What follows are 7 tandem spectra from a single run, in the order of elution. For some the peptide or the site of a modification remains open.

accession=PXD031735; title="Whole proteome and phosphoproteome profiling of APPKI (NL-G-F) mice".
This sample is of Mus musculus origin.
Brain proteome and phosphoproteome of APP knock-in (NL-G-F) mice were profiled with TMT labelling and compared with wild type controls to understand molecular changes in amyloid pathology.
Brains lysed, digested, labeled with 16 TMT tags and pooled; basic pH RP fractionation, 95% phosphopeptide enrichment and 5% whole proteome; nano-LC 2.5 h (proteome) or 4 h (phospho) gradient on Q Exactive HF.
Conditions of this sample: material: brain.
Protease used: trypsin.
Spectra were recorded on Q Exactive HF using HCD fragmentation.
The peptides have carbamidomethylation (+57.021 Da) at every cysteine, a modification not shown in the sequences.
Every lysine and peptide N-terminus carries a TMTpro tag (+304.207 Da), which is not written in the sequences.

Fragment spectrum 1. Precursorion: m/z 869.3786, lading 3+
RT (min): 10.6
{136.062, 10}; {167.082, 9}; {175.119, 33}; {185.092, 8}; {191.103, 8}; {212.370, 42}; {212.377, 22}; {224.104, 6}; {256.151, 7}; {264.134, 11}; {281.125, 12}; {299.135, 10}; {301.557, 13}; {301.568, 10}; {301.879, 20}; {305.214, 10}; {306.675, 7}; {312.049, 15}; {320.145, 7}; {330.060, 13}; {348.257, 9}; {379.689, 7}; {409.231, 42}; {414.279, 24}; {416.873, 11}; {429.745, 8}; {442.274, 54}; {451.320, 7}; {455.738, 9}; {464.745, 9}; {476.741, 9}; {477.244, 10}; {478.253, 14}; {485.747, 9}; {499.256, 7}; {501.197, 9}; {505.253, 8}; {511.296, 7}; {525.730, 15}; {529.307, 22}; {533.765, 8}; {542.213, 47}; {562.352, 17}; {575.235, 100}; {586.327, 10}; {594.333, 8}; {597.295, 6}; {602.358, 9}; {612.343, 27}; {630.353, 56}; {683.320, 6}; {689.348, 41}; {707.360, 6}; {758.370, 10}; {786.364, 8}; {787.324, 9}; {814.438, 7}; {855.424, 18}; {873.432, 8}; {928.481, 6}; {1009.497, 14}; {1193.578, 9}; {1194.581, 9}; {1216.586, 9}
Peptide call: HSTPSNSSNPSGPPS[Phospho]PNS[Phospho]PHR isolated at M+1
Estimated probability: 0.40
Also possible: HSTPSNS[Phospho]SNPSGPPSPNS[Phospho]PHR isolated at M+1 (0.30); HSTPSNSSNPS[Phospho]GPPSPNS[Phospho]PHR isolated at M+1 (0.25)
Positional isomers that this scan does not fully resolve.
Species: Mus musculus
Assigned peaks (best match):
167.082 → internal PS-H2O
175.119 → y1
185.092 → internal PS
256.151 → b2-H2O++
281.125 → internal PSN-H2O
299.135 → internal PSN
305.214 → tag ion
306.675 → b3-H2O++
409.231 → y3
414.279 → a1
442.274 → b1
455.738 → b6-H2O++
464.745 → b6++
478.253 → y4-H3PO4
499.256 → b7-H2O++
511.296 → b2-H2O
525.730 → y9-H3PO4++
529.307 → b2
602.358 → a3
612.343 → b3-H2O
630.353 → b3
689.348 → y6-H3PO4
787.324 → y6
814.438 → b5
928.481 → b6
1216.586 → b9

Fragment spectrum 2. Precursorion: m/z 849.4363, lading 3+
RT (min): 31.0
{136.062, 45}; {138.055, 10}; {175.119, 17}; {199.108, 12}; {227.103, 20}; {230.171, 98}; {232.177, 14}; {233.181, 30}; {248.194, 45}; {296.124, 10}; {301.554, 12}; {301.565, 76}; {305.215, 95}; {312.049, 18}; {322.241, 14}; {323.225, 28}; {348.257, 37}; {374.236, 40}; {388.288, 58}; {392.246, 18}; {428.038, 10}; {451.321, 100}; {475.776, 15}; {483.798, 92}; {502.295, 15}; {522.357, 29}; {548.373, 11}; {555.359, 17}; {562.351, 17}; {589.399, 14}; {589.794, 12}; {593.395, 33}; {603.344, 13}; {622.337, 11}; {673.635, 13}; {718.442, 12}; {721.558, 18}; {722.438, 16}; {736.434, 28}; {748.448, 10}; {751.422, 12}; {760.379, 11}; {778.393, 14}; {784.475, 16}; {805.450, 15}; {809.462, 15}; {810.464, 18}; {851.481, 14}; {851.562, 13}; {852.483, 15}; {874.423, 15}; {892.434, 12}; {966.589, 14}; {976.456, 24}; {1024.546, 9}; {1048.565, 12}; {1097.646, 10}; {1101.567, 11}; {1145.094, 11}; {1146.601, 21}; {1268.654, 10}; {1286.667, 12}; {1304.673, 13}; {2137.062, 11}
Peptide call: SQEET[Phospho]DSTKEEAAK isolated at M+1
Estimated probability: 0.90
Also possible: S[Phospho]QEETDSTKEEAAK isolated at M+1 (0.05)
Positional isomers that this scan does not fully resolve.
Explained intensity: 27%; Species: Mus musculus; Residues the ladder does not order: Q2-E4, T5-D6, S7-K9
Assigned peaks (best match):
305.215 → tag ion
392.246 → b1
451.321 → y1
502.295 → b2-H2O
522.357 → y2
593.395 → y3
722.438 → y4
736.434 → y8++
760.379 → b4-H2O
778.393 → b4
851.481 → y5
852.483 → y5 iso1
976.456 → b6-H3PO4

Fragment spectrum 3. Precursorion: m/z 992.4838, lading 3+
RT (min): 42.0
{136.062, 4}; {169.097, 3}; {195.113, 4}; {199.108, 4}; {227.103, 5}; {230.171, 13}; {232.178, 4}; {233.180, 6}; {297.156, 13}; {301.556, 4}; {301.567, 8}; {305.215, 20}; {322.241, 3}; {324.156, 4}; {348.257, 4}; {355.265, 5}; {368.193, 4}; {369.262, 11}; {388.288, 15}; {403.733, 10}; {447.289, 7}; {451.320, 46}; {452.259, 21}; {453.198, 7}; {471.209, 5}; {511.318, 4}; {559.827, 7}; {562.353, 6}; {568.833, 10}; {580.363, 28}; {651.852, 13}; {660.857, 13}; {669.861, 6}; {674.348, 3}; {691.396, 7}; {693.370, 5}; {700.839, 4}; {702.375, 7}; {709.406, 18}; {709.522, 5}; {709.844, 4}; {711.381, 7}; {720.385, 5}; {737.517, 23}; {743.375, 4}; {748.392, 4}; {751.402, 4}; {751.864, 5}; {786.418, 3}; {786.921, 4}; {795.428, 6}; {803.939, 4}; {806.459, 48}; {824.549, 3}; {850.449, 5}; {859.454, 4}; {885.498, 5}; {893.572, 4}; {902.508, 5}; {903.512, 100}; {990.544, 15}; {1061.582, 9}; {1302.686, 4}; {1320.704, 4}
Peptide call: KSS[Phospho]QDSDT[Phospho]PAQASPPEEK isolated at M+1
Estimated probability: 0.75
Also possible: KSS[Phospho]QDS[Phospho]DTPAQASPPEEK isolated at M+1 (0.20)
Positional isomers that this scan does not fully resolve.
Species: Mus musculus
Assigned peaks (best match):
169.097 → internal PA
195.113 → internal PP
199.108 → internal PE-CO
227.103 → internal PE
297.156 → internal PAQ
305.215 → tag ion
324.156 → internal PPE
368.193 → internal PAQA
369.262 → b1++
403.733 → y4++
447.289 → b3-H3PO4++
451.320 → y1
452.259 → y5++
453.198 → internal PPEE
511.318 → b4-H3PO4++
562.353 → y2-H2O
568.833 → b5-H3PO4++
580.363 → y2
669.861 → b7-H3PO4++
691.396 → y3-H2O
709.406 → y3
709.522 → a1
709.844 → b7-H2O++
737.517 → b1
806.459 → y4
824.549 → b2
885.498 → y5-H2O
893.572 → b3-H3PO4
903.512 → y5
990.544 → y6
1061.582 → y7

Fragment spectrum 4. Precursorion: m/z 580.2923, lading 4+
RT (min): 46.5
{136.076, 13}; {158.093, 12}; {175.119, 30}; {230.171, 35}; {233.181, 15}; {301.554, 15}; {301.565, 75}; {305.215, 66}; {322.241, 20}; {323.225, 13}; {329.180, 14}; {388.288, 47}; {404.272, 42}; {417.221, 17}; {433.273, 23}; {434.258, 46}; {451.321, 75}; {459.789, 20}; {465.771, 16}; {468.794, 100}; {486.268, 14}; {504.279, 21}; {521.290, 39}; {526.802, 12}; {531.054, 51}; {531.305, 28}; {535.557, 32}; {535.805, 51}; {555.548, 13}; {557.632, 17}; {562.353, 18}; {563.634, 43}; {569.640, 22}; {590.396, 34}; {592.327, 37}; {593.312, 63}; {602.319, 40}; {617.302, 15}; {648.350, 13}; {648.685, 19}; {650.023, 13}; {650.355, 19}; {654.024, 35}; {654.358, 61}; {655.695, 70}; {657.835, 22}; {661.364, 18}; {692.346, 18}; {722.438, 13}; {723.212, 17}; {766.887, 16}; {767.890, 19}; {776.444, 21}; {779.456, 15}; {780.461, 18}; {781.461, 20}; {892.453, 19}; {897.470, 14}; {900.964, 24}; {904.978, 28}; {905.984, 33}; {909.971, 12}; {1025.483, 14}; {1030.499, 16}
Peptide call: ESALS[Phospho]RAS[Phospho]DESLRK isolated at M+1
Estimated probability: 0.70
Also possible: ESALS[Phospho]RASDES[Phospho]LRK isolated at M+1 (0.15)
Positional isomers that this scan does not fully resolve.
Species: Mus musculus
Assigned peaks (best match):
305.215 → tag ion
404.272 → y4++
434.258 → b1
451.321 → y1
459.789 → y5-H2O++
465.771 → b6-H3PO4++
468.794 → y5++
486.268 → internal ESLR
521.290 → b2
555.548 → p-H3PO4++++
590.396 → y2-NH3
592.327 → b3

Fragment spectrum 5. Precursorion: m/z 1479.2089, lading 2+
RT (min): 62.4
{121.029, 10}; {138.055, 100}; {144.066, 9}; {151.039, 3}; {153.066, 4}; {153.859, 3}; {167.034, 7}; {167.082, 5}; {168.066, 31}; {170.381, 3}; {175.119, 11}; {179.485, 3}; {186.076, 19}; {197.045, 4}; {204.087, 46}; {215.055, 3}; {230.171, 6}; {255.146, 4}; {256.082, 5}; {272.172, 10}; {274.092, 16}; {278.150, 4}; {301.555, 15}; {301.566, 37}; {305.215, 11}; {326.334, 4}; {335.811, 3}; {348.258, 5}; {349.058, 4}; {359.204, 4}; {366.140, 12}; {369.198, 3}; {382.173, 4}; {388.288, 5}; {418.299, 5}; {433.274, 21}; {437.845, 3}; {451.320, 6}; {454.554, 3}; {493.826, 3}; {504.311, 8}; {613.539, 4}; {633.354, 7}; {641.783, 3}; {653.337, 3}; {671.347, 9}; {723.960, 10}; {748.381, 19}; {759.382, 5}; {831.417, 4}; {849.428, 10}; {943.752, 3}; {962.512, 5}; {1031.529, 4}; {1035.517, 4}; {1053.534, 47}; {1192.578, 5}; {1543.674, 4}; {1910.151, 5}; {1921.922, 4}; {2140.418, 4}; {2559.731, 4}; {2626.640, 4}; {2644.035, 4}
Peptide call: QAEDTISNASSQLSS[Phospho]PPTSPQSSPR isolated at M+1
Estimated probability: 0.65
Also possible: QAEDTIS[Phospho]NASSQLSSPPTSPQSSPR isolated at M+1 (0.05); QAEDTISNASS[Phospho]QLSSPPTSPQSSPR isolated at M+1 (0.05)
Positional isomers that this scan does not fully resolve.
Assigned peaks (best match):
175.119 → y1
255.146 → y2-NH3
272.172 → y2
305.215 → tag ion
359.204 → y3
433.274 → b1
504.311 → b2
633.354 → b3
653.337 → y6-H2O
671.347 → y6
748.381 → b4
831.417 → b5-H2O
849.428 → b5
962.512 → b6
1031.529 → b7-H2O
1035.517 → y10-H2O
1053.534 → y10

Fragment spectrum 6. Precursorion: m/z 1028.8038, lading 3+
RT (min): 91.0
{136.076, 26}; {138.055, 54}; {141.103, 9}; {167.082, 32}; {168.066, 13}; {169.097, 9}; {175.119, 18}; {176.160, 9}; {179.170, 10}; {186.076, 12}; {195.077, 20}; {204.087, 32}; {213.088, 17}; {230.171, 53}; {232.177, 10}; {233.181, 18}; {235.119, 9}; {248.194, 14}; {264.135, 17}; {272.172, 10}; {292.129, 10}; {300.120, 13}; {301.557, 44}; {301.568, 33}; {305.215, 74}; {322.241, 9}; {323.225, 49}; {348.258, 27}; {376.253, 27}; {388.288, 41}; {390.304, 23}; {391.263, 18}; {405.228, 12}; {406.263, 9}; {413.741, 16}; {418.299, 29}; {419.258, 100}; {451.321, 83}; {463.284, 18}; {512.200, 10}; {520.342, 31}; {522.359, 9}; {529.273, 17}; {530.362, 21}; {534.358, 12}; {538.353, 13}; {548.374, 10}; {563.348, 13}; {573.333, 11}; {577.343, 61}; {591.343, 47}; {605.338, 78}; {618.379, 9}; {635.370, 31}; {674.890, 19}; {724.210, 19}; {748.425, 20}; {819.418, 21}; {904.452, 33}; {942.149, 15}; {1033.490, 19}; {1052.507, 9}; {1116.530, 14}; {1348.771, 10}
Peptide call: NWPSDEM[Oxidation]PDFPKS[Phospho]DDS[Phospho]K isolated at M+1
Estimated probability: 0.85
Also possible: none close
Explained intensity: 35%; Species: Mus musculus; Residues the ladder does not order: P3-D5, M7-S16
Assigned peaks:
300.120 → internal PSD
305.215 → tag ion
391.263 → a1
419.258 → b1
451.321 → y1
520.342 → y2-H3PO4
577.343 → a2
605.338 → b2
635.370 → y3-H3PO4
904.452 → b5
1033.490 → b6
1116.530 → b7-CH4SO

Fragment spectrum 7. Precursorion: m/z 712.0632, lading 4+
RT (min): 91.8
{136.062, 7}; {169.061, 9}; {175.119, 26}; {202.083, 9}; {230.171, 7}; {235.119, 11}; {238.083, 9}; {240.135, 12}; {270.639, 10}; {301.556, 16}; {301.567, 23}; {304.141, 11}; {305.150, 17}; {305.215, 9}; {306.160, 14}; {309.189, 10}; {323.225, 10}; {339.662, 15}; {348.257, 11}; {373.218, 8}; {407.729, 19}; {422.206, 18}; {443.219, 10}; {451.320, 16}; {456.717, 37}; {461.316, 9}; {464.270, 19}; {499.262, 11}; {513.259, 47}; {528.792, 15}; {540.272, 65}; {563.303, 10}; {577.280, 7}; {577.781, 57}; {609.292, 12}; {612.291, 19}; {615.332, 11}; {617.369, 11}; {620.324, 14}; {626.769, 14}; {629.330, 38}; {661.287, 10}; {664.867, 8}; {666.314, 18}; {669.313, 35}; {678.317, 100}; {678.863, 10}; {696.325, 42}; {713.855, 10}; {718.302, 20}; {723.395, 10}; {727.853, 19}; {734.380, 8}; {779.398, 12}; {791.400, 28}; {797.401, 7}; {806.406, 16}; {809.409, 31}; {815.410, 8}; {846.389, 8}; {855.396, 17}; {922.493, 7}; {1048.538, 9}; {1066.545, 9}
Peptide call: RSS[Phospho]AGS[Phospho]LESNVEGSIISS[Phospho]PHMR
Estimated probability: 0.55
Also possible: RS[Phospho]SAGS[Phospho]LESNVEGSIISS[Phospho]PHMR (0.40)
Positional isomers that this scan does not fully resolve.
Species: Mus musculus
Assigned peaks (best match):
175.119 → y1
202.083 → internal SN
235.119 → internal PH
270.639 → y4++
305.150 → y5-H3PO4++
305.215 → tag ion
306.160 → y2
309.189 → b3-H3PO4++
373.218 → b5-H3PO4++
422.206 → b5++
443.219 → y3
456.717 → b6-H3PO4++
461.316 → b1
513.259 → b7-H3PO4++
540.272 → y4
577.781 → b8-H3PO4++
609.292 → y5-H3PO4
617.369 → b3-H3PO4
626.769 → b8++
678.317 → b10-H3PO4++
696.325 → y6-H3PO4
718.302 → b10-H2O++
727.853 → b11-H3PO4++
809.409 → y7-H3PO4
922.493 → y8-H3PO4
1066.545 → y10-H3PO4